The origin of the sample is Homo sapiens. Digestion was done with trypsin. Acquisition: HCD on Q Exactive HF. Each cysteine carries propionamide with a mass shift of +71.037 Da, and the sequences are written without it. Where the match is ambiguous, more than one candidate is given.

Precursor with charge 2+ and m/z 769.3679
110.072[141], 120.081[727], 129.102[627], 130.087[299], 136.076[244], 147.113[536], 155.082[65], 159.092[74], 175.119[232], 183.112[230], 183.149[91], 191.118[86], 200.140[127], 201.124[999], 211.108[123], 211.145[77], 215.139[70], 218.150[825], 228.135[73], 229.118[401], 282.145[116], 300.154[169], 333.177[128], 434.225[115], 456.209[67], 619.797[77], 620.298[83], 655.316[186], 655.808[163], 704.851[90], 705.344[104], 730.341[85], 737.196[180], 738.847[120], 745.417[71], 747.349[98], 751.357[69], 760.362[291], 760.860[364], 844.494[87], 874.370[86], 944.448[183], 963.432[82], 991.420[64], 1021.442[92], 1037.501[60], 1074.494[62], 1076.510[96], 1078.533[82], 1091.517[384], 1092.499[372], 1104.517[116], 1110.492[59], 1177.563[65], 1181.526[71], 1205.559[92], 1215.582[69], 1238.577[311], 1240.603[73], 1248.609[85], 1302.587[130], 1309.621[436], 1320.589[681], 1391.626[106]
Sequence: unassigned
Neutral mass: 1536.721 Da